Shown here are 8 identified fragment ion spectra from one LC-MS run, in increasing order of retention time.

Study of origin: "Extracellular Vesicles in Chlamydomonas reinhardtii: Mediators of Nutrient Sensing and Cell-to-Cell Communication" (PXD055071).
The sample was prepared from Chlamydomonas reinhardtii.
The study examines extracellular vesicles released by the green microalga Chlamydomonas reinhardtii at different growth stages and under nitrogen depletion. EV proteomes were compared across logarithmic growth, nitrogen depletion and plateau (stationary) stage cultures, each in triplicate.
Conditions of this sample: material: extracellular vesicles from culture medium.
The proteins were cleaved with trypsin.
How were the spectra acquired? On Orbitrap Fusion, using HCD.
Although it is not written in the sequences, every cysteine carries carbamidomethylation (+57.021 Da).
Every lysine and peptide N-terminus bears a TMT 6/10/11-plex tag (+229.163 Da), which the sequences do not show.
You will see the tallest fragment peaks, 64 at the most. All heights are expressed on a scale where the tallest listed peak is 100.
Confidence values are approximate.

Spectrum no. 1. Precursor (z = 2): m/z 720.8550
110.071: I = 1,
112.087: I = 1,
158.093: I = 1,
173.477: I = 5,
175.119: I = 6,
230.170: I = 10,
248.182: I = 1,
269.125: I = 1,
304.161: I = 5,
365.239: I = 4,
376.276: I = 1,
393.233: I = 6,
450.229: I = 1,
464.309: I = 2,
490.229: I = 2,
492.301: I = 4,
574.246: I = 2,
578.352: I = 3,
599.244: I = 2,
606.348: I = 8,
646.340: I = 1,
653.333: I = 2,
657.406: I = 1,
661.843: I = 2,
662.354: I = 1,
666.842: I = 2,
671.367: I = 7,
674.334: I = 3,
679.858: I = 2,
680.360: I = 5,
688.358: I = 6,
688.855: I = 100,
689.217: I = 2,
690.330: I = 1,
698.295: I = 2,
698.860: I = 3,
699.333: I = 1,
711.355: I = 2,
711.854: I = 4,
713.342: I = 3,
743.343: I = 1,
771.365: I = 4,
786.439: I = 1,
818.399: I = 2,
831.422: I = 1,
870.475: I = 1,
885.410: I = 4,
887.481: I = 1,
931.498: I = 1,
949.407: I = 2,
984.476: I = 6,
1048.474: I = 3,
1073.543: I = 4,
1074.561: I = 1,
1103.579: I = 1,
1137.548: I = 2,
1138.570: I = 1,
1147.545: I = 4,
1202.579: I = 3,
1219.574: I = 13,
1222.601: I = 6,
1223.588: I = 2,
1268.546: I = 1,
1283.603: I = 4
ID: YVNPM[Oxidation]TGEER - confident
Mass error: +2.6 ppm; Precursor neutral mass: 1439.695 Da
Annotated peaks:
175.12,y1 +R
304.16,y2 +E
490.23,y4 +GE
949.41,y8
1048.47,y9 +V
393.23,b1 +Y
492.30,b2 +V
606.35,b3 +N
1137.55,b8
158.09,y1-NH3
574.25,y5-NH3
771.37,y7-CH4SO
885.41,y8-CH4SO
984.48,y9-CH4SO
786.44,b5-CH4SO
887.48,b6-CH4SO
1073.54,b8-CH4SO
365.24,a1
464.31,a2
578.35,a3
688.86,prec-CH4SO^2+
711.85,prec-H2O^2+
112.09,immonium R-NH3
230.17,whole tag

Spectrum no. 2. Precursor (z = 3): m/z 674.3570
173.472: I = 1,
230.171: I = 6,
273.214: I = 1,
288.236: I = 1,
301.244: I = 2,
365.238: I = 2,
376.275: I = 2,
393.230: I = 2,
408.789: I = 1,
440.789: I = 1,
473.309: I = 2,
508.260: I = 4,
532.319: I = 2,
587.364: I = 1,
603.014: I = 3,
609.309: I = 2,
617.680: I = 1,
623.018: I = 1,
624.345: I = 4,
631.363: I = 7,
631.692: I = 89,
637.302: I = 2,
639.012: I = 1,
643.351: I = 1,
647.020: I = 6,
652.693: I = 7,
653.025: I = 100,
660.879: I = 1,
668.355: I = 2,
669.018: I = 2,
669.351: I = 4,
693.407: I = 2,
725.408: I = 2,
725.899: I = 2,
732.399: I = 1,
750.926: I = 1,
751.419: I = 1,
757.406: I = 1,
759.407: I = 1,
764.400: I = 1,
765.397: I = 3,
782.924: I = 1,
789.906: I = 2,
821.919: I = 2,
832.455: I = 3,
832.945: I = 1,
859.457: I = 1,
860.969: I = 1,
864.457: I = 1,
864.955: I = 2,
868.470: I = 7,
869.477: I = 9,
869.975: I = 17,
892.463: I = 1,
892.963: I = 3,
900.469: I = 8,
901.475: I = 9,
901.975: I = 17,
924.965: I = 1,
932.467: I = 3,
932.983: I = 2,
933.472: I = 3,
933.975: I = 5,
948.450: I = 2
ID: YDEM[Oxidation]VEEM[Oxidation]KK - fairly confident
Mass error: +1.3 ppm; Precursor neutral mass: 2020.049 Da
Annotated peaks:
376.28,y1 +K
440.79,y3^2+ +M[Oxidation]K
757.41,y8^2+
393.23,b1 +Y
508.26,b2 +D
637.30,b3 +E
408.79,y3-CH4SO^2+
725.41,y8-CH4SO^2+
948.45,b6-CH4SO
365.24,a1
609.31,a3
653.03,prec-CH4SO^3+
668.36,prec-H2O^3+
230.17,whole tag

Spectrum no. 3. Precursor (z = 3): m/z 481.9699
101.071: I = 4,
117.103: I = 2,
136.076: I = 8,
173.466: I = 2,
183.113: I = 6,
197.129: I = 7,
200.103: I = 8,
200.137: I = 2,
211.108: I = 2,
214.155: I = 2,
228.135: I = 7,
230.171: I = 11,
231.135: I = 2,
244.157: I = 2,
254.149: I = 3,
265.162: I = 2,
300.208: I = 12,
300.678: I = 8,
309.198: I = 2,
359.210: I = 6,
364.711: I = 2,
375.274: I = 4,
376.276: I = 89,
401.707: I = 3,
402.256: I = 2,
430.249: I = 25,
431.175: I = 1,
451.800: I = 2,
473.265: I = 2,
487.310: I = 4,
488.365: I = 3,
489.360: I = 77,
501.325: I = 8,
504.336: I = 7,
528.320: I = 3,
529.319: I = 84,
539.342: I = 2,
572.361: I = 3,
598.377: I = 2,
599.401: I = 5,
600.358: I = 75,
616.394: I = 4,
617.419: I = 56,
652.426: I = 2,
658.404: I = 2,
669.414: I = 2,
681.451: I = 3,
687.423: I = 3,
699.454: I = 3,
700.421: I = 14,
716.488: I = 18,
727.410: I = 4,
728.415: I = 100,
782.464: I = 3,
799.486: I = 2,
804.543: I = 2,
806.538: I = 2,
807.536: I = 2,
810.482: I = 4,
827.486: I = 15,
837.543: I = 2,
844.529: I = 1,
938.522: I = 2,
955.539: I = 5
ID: EAVAQVQIK - confident
Mass error: +1.1 ppm; Precursor neutral mass: 1442.888 Da
Annotated peaks:
376.28,y1 +K
489.36,y2 +I
617.42,y3 +Q
716.49,y4 +V
359.21,b1 +E
430.25,b2 +A
529.32,b3 +V
600.36,b4 +A
728.42,b5 +Q
827.49,b6 +V
955.54,b7 +Q
699.45,y4-NH3
938.52,b7-NH3
402.26,a2
501.33,a3
572.36,a4
700.42,a5
799.49,a6
200.10,int(AQ)
200.14,int(QV-CO)
228.14,int(QV)
101.07,immonium Q
230.17,whole tag

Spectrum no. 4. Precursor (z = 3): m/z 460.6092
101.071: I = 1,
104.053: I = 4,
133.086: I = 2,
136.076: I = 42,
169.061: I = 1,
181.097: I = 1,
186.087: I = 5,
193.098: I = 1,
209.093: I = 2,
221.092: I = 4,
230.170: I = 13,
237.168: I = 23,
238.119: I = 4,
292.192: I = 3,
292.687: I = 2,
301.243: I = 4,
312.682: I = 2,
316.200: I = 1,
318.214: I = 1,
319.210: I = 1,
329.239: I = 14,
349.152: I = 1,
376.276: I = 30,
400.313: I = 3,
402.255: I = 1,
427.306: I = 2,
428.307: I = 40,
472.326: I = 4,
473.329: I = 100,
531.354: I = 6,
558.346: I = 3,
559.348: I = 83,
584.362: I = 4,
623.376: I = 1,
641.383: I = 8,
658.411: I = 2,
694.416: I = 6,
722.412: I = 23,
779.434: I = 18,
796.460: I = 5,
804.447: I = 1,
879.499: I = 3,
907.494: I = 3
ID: VVMYGQPK - confident
Mass error: +0.7 ppm; Precursor neutral mass: 1378.806 Da
Annotated peaks:
376.28,y1 +K
473.33,y2 +P
237.17,y2^2+
658.41,y4 +GQ
329.24,b1 +V
428.31,b2 +V
559.35,b3 +M
722.41,b4 +Y
779.43,b5 +G
907.49,b6 +Q
584.36,y3-NH3
292.69,y3-NH3^2+
641.38,y4-NH3
804.45,y5-NH3
301.24,a1
400.31,a2
531.35,a3
694.42,a4
879.50,a6
186.09,int(GQ)
193.10,int(YG-CO)
221.09,int(YG)
349.15,int(YGQ)
101.07,immonium Q
104.05,immonium M
136.08,immonium Y
230.17,whole tag

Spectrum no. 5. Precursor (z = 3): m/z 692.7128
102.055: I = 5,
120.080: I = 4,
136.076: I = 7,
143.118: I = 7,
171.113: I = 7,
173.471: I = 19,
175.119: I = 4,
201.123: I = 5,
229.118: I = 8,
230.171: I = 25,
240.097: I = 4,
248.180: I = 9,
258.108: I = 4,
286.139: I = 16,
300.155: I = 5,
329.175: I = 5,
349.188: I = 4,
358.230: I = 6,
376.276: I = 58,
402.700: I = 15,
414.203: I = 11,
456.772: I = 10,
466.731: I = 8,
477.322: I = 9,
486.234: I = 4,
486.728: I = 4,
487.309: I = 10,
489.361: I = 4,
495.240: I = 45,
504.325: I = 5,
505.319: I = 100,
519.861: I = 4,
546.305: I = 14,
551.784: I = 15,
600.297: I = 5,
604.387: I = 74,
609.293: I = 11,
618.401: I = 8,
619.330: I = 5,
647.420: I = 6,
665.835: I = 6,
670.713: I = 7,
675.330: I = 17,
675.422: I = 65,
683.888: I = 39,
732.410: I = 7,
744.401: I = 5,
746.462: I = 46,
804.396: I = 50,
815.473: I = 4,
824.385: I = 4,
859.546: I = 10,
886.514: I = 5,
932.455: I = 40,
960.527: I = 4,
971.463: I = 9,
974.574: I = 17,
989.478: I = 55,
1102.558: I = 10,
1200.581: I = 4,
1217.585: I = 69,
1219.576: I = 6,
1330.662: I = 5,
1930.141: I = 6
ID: QSTEEQGLDLAAVEK - confident
Mass error: +0.7 ppm; Precursor neutral mass: 2075.117 Da
Annotated peaks:
376.28,y1 +K
505.32,y2 +E
604.39,y3 +V
675.42,y4 +A
746.46,y5 +A
859.55,y6 +L
974.57,y7 +D
358.23,b1 +Q
546.31,b3 +ST
804.40,b5 +EE
932.46,b6 +Q
989.48,b7 +G
1102.56,b8 +L
1217.59,b9 +D
1330.66,b10 +L
487.31,y2-H2O
971.46,b7-H2O
143.12,int(GL-CO)
171.11,int(GL)
201.12,int(LD-CO)
229.12,int(LD)
240.10,int(EQ-H2O)
258.11,int(EQ)
286.14,int(GLD)
300.16,int(DLA)
102.06,immonium E
230.17,whole tag

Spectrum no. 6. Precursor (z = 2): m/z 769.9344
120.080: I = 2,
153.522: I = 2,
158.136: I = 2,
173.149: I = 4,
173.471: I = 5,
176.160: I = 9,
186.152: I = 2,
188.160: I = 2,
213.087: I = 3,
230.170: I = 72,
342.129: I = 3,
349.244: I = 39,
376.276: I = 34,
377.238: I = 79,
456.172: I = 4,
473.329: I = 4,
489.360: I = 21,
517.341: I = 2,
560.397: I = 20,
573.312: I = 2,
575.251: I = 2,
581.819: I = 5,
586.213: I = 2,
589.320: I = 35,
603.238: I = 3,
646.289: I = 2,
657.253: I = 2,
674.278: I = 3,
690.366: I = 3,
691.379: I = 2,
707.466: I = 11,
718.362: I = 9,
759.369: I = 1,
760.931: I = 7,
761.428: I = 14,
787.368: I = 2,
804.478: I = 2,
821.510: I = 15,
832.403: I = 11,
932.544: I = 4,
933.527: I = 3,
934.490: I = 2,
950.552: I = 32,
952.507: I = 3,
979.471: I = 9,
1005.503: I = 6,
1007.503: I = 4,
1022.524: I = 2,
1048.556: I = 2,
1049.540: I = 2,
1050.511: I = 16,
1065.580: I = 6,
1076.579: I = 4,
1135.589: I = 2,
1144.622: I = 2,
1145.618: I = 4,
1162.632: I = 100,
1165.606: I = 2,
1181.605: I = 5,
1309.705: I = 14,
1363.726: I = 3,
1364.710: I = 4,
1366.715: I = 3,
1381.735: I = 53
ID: FPDENFALK - confident
Mass error: -0.2 ppm; Precursor neutral mass: 1537.854 Da
Annotated peaks:
376.28,y1 +K
489.36,y2 +L
560.40,y3 +A
707.47,y4 +F
821.51,y5 +N
950.55,y6 +E
1065.58,y7 +D
1162.63,y8 +P
581.82,y8^2+
377.24,b1 +F
589.32,b3 +PD
718.36,b4 +E
832.40,b5 +N
979.47,b6 +F
1050.51,b7 +A
804.48,y5-NH3
932.54,y6-H2O
933.53,y6-NH3
1048.56,y7-NH3
1144.62,y8-H2O
349.24,a1
690.37,a4
760.93,prec-H2O^2+
761.43,prec-NH3^2+
213.09,int(PD)
342.13,int(PDE)
456.17,int(PDEN)
603.24,int(PDENF)
674.28,int(PDENFA)
120.08,immonium F
230.17,whole tag

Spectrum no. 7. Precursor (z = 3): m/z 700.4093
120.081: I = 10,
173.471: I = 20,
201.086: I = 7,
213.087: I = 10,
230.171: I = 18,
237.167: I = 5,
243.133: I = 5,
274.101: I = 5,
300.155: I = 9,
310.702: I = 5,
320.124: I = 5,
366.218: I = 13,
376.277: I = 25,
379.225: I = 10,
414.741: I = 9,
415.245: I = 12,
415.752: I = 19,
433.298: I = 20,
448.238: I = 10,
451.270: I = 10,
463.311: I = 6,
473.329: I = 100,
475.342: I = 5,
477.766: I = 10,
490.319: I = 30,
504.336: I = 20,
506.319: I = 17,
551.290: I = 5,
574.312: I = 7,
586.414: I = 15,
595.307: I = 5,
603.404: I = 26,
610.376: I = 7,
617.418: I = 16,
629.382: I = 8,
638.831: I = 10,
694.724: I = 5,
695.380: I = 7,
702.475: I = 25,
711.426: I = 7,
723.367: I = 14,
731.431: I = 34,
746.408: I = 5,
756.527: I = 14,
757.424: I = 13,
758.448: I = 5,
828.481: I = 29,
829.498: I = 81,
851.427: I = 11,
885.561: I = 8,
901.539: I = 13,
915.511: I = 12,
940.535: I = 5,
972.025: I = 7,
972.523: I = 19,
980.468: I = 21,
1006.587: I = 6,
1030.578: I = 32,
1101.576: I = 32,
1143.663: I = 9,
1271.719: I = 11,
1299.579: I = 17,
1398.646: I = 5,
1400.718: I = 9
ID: LATNQASGELEGLLPK - confident
Mass error: +1.0 ppm; Precursor neutral mass: 2098.206 Da
Annotated peaks:
376.28,y1 +K
473.33,y2 +P
237.17,y2^2+
586.41,y3 +L
756.53,y5 +GL
885.56,y6 +E
629.38,b4
828.48,b6 +QA
915.51,b7 +S
972.52,b8 +G
1101.58,b9 +E
1400.72,b12 +LEG
274.10,int(SGE)
300.16,int(GEL)
230.17,whole tag

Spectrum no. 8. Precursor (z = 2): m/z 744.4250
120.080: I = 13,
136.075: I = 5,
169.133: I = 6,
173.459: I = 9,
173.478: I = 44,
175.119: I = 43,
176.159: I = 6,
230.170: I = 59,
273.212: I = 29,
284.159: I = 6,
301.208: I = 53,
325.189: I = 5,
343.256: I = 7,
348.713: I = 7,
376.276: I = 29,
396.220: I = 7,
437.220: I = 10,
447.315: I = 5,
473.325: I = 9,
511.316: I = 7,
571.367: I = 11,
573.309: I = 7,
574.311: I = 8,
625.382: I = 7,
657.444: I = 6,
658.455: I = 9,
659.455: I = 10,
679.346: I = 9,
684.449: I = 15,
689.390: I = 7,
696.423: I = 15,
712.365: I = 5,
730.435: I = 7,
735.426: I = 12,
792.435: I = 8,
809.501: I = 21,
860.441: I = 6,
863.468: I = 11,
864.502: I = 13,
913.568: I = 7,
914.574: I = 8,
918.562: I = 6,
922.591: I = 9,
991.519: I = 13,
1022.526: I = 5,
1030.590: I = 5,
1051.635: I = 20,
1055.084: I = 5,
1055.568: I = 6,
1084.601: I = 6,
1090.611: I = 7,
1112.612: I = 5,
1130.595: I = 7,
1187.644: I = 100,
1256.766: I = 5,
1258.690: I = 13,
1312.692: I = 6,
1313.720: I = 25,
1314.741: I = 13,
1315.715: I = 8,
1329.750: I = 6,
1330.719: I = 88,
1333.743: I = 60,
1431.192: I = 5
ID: APVQALLEFDR - confident
Mass error: +0.5 ppm; Precursor neutral mass: 1486.835 Da
Annotated peaks:
175.12,y1 +R
437.22,y3 +FD
679.35,y5 +LE
792.44,y6 +L
863.47,y7 +A
991.52,y8 +Q
1187.64,y10 +PV
301.21,b1 +A
625.38,b4 +PVQ
696.42,b5 +A
809.50,b6 +L
922.59,b7 +L
1051.64,b8 +E
1313.72,b10 +FD
273.21,a1
735.43,prec-H2O^2+
325.19,int(PVQ)
120.08,immonium F
230.17,whole tag